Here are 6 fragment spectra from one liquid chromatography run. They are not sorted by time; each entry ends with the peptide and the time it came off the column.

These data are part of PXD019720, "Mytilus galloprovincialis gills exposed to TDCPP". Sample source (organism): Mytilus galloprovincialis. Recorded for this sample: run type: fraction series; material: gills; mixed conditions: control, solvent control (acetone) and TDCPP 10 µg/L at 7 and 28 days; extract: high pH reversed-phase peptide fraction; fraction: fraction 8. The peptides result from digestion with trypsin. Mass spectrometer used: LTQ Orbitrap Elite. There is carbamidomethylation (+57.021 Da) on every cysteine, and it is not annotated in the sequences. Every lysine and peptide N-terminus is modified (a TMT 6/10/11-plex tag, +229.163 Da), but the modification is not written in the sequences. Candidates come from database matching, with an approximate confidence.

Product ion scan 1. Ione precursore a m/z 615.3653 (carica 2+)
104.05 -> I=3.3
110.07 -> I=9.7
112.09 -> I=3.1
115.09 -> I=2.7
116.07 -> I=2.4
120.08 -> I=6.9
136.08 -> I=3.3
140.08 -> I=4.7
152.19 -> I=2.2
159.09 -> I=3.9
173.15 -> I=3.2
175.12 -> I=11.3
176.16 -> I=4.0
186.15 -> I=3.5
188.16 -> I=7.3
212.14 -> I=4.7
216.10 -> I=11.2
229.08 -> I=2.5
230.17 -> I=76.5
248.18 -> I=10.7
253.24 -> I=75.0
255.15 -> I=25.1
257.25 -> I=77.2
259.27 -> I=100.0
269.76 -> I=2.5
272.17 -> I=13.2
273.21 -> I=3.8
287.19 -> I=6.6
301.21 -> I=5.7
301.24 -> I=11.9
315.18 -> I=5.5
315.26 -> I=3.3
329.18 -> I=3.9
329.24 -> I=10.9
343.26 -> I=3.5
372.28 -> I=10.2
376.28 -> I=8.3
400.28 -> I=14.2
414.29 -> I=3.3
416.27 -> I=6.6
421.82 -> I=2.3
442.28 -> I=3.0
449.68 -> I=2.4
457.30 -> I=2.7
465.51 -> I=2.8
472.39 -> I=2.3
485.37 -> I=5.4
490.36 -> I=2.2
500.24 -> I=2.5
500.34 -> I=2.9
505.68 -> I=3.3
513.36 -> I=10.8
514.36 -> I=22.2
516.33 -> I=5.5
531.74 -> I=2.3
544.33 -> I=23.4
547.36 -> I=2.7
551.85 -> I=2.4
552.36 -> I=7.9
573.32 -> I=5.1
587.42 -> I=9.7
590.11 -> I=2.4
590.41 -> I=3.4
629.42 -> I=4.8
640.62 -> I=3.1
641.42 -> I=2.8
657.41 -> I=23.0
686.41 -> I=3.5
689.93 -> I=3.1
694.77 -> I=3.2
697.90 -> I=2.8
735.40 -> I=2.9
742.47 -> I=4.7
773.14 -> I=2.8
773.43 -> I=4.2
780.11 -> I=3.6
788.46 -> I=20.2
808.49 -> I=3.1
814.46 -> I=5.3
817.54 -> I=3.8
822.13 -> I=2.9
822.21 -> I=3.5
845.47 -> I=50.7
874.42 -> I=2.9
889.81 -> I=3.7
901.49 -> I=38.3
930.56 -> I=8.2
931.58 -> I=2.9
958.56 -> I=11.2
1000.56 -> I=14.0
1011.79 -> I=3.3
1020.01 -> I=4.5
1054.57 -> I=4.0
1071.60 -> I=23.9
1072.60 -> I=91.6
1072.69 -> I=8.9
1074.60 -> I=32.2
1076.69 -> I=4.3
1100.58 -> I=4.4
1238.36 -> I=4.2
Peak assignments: 175.12 -> y_1+, 272.17 -> y_2+, 442.28 -> y_4+, 573.32 -> y_5+, 686.41 -> y_6+, 814.46 -> y_7+, 901.49 -> y_8+, 329.24 -> b_1+, 416.27 -> b_2+, 544.33 -> b_3+, 657.41 -> b_4+, 788.46 -> b_5+, 845.47 -> b_6+, 958.56 -> b_7+, 255.15 -> y_2-NH3+, 301.24 -> a_1+, 516.33 -> a_3+, 629.42 -> a_4+, 930.56 -> a_7+, 329.18 -> internal-SQI, 104.05 -> immonium M, 112.09 -> immonium R-NH3, 230.17 -> tag ion
Proposed sequence: VSQIMGLPR
Confidence in the match: 99%
Retention time: 122.9 min

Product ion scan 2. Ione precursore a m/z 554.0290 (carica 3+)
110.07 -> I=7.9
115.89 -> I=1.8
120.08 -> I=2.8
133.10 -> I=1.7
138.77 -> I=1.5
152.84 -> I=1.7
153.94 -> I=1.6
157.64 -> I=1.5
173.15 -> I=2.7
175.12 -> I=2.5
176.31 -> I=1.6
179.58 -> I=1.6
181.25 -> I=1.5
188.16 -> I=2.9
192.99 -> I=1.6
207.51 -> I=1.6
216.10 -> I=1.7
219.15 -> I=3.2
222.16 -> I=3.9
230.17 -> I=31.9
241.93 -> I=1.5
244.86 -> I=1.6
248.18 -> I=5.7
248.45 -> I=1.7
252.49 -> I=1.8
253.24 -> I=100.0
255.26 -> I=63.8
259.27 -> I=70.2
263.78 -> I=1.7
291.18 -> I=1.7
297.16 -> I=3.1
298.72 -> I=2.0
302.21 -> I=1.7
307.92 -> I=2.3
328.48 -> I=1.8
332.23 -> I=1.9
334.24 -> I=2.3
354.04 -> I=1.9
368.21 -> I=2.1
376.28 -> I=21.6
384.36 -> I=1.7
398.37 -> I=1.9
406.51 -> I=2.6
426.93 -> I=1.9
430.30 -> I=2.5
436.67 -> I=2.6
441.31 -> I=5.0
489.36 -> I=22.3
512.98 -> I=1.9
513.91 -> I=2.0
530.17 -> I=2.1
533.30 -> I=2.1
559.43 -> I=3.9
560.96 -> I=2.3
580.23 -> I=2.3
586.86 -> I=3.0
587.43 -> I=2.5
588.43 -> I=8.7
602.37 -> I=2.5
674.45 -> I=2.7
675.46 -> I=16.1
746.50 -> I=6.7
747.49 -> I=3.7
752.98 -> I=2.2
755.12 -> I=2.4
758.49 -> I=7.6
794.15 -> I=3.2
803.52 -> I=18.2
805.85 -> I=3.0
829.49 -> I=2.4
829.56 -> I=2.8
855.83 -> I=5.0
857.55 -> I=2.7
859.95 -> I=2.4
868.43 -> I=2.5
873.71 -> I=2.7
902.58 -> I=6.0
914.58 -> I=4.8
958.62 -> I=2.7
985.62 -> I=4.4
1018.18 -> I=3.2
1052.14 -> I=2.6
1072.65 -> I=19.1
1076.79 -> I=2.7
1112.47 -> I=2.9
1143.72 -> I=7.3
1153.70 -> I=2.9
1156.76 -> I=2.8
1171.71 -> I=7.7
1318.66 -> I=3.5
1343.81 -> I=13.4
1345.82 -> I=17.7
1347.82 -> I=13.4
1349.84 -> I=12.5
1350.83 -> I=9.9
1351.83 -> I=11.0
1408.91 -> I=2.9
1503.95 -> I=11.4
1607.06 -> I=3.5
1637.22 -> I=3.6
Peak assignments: 376.28 -> y_1+, 489.36 -> y_2+, 588.43 -> y_3+, 675.46 -> y_4+, 746.50 -> y_5+, 803.52 -> y_6+, 902.58 -> y_7+, 587.43 -> b_1+, 758.49 -> b_3+, 857.55 -> b_4+, 914.58 -> b_5+, 985.62 -> b_6+, 1072.65 -> b_7+, 1171.71 -> b_8+, 1153.70 -> b_8-H2O+, 559.43 -> a_1+, 829.56 -> a_4+, 1143.72 -> a_8+, 216.10 -> internal-GAS, 230.17 -> tag ion
Proposed sequence: KGNVGASVIK
Confidence in the match: 99%
Retention time: 76.5 min

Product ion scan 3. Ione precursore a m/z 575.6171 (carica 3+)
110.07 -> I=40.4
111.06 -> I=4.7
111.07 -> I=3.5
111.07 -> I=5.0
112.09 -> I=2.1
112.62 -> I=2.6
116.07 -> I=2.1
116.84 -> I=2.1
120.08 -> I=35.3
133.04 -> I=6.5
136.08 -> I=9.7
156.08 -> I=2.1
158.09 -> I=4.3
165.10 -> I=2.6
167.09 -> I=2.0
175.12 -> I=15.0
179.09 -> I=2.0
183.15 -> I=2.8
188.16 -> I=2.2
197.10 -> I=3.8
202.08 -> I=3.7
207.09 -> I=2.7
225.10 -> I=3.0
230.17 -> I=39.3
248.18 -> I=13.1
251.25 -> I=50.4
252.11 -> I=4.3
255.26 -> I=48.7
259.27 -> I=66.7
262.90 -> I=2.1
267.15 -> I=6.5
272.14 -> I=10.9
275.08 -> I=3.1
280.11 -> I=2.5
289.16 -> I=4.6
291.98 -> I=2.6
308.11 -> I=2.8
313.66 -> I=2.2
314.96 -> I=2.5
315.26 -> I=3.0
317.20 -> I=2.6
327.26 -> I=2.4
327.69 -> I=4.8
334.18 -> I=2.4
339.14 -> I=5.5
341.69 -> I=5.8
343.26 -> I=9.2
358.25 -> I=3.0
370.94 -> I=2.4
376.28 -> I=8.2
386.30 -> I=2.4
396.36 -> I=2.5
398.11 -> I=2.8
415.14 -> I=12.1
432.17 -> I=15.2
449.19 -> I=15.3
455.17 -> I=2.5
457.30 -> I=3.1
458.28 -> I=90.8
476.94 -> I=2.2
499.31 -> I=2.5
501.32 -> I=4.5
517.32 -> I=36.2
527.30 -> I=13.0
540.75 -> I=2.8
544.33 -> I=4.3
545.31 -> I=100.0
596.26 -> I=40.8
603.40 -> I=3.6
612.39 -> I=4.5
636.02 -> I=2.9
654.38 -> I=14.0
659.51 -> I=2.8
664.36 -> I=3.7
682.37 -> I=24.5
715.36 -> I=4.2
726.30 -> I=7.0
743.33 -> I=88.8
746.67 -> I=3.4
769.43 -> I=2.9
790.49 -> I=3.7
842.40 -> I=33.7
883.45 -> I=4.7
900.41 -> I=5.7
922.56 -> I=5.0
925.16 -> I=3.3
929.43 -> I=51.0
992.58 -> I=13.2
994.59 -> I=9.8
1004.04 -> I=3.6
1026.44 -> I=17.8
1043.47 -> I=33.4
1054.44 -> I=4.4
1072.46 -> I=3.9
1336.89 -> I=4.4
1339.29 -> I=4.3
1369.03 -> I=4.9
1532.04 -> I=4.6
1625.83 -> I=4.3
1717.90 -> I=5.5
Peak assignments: 175.12 -> y_1+, 289.16 -> y_2+, 449.19 -> y_3+, 225.10 -> y_3++, 596.26 -> y_4+, 743.33 -> y_5+, 842.40 -> y_6+, 929.43 -> y_7+, 1043.47 -> y_8+, 343.26 -> b_1+, 458.28 -> b_2+, 545.31 -> b_3+, 682.37 -> b_4+, 341.69 -> b_4++, 883.45 -> b_6+, 158.09 -> y_1-NH3+, 272.14 -> y_2-NH3+, 432.17 -> y_3-NH3+, 726.30 -> y_5-NH3+, 1026.44 -> y_8-NH3+, 527.30 -> b_3-H2O+, 664.36 -> b_4-H2O+, 315.26 -> a_1+, 517.32 -> a_3+, 654.38 -> a_4+, 202.08 -> internal-NS, 252.11 -> internal-HN, 275.08 -> internal-CN, 280.11 -> internal-FC-CO, 308.11 -> internal-FC, 334.18 -> internal-SVF, 339.14 -> internal-SHN, 455.17 -> internal-FFC, 110.07 -> immonium H, 112.09 -> immonium R-NH3, 120.08 -> immonium F, 133.04 -> immonium C(cam), 230.17 -> tag ion, 111.07 -> immonium H isotope
Proposed sequence: LDSHNSVFFCNR
Confidence in the match: 99%
Retention time: 102.9 min

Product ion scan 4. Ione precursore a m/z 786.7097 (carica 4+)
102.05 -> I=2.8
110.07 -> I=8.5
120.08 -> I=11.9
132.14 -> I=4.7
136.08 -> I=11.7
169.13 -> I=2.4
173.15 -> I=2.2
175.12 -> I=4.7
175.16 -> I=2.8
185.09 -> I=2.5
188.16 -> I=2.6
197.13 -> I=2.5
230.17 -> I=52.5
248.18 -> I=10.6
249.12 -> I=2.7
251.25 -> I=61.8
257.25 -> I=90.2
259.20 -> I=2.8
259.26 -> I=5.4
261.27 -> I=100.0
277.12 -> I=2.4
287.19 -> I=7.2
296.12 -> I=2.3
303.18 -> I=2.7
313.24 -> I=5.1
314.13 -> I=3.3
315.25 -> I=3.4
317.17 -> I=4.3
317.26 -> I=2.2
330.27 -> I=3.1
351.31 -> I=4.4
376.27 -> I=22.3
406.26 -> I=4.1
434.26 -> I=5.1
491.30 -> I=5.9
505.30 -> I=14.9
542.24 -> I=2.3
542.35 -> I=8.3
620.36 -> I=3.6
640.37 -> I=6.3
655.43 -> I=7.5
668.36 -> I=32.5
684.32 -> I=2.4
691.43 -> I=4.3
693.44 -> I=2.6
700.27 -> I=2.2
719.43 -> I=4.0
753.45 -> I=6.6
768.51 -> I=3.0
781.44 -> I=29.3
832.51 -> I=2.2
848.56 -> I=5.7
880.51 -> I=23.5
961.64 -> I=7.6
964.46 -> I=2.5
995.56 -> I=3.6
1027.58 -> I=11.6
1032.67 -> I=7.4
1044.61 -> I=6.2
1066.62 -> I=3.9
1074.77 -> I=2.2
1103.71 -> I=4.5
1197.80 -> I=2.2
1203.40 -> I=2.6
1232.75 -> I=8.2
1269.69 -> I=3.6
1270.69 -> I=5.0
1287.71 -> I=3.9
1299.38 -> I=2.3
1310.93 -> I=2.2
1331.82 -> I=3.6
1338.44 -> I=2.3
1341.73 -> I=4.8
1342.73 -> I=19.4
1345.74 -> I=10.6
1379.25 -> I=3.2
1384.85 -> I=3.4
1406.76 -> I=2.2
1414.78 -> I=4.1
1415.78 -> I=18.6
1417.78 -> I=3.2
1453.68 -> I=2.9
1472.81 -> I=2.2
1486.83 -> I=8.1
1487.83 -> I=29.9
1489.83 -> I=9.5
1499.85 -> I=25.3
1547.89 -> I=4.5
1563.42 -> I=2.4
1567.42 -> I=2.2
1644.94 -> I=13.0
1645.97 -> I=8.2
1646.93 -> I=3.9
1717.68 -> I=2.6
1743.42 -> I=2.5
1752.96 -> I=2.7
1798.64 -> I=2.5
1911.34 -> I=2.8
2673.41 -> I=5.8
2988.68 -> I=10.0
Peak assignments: 376.27 -> y_1+, 491.30 -> y_2+, 848.56 -> y_3+, 961.64 -> y_4+, 1032.67 -> y_5+, 1103.71 -> y_6+, 1232.75 -> y_7+, 1331.82 -> y_8+, 1547.89 -> y_10+, 1644.94 -> y_11+, 287.19 -> b_1+, 434.26 -> b_2+, 505.30 -> b_3+, 668.36 -> b_4+, 781.44 -> b_5+, 880.51 -> b_6+, 1027.58 -> b_7+, 1384.85 -> b_8+, 1499.85 -> b_9+, 259.20 -> a_1+, 406.26 -> a_2+, 640.37 -> a_4+, 753.45 -> a_5+, 296.12 -> internal-PSE-H2O, 314.13 -> internal-PSE, 542.24 -> internal-PSEVE, 620.36 -> internal-FKD, 719.43 -> internal-VFKD, 102.05 -> immonium E, 120.08 -> immonium F, 136.08 -> immonium Y, 230.17 -> tag ion
Proposed sequence: GFAYIVFKDPSEVEAALKDK
Confidence in the match: 99%
Retention time: 187.8 min

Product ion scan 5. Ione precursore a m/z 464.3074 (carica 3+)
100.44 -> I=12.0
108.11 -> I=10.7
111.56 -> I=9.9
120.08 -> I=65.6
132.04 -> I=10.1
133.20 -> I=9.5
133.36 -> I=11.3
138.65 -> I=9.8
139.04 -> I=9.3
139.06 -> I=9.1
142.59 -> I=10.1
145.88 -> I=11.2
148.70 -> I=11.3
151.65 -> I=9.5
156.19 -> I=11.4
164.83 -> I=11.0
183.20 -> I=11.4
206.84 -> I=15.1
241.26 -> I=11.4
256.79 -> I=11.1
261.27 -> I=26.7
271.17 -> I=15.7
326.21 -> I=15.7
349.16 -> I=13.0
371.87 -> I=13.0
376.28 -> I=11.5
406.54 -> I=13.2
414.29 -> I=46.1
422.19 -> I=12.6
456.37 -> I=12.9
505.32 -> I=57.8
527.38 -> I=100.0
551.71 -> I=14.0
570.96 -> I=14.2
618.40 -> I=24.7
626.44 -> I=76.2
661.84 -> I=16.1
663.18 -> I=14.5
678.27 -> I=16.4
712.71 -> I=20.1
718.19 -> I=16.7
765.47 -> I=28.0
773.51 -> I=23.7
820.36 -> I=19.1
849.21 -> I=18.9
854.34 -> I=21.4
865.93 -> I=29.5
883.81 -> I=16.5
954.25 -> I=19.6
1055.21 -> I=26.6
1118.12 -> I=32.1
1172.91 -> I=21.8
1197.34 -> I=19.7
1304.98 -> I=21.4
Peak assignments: 376.28 -> y_1+, 505.32 -> y_2+, 618.40 -> y_3+, 765.47 -> y_4+, 414.29 -> b_2+, 527.38 -> b_3+, 626.44 -> b_4+, 773.51 -> b_5+, 120.08 -> immonium F
Proposed sequence: ALLVFLEK
Confidence in the match: 99%
Retention time: 192.3 min

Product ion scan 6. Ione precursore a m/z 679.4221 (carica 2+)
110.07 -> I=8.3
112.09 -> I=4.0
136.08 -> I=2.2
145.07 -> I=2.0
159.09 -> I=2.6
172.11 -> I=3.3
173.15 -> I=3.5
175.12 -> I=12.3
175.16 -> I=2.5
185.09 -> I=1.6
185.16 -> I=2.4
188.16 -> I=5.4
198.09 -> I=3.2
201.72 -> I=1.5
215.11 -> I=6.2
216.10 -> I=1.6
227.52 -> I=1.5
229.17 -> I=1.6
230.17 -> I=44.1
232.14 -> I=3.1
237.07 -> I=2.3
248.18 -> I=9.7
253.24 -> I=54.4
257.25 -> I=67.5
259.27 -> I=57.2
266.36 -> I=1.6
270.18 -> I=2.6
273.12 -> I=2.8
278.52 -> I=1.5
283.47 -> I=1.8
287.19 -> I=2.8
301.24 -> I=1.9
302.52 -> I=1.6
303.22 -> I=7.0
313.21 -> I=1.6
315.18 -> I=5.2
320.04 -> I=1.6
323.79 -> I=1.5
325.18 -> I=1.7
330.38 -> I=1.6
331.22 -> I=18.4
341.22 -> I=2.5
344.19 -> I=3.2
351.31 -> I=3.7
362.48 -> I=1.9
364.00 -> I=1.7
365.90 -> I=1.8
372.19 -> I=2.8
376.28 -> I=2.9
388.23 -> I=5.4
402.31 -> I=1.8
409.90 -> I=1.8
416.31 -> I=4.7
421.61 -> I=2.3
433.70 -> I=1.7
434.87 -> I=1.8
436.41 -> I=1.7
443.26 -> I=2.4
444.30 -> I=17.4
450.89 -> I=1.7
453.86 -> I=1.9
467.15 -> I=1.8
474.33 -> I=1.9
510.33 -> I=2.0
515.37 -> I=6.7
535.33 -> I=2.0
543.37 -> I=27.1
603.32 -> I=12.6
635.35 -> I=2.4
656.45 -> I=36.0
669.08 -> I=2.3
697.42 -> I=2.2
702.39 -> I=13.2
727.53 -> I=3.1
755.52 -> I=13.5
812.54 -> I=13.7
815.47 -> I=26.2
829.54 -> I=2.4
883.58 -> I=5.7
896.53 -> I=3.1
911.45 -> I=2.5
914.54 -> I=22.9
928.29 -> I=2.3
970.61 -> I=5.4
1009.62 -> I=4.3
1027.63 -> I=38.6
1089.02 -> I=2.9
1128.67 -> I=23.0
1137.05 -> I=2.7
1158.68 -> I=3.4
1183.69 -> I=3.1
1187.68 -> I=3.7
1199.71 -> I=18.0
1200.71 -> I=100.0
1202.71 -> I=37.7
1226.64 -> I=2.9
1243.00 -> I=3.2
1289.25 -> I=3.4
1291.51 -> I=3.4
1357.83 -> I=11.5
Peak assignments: 175.12 -> y_1+, 232.14 -> y_2+, 388.23 -> y_4+, 603.32 -> y_7+, 702.39 -> y_8+, 815.47 -> y_9+, 914.54 -> y_10+, 331.22 -> b_1+, 444.30 -> b_2+, 543.37 -> b_3+, 656.45 -> b_4+, 755.52 -> b_5+, 812.54 -> b_6+, 883.58 -> b_7+, 970.61 -> b_8+, 1027.63 -> b_9+, 215.11 -> y_2-NH3+, 896.53 -> y_10-H2O+, 1009.62 -> b_9-H2O+, 303.22 -> a_1+, 416.31 -> a_2+, 515.37 -> a_3+, 727.53 -> a_5+, 1357.83 -> precursor+, 198.09 -> internal-GAS-H2O, 216.10 -> internal-GAS, 270.18 -> internal-LVG, 273.12 -> internal-GASG, 341.22 -> internal-LVGA, 112.09 -> immonium R-NH3, 230.17 -> tag ion
Proposed sequence: TLVLVGASGVGR
Confidence in the match: 99%
Retention time: 122.8 min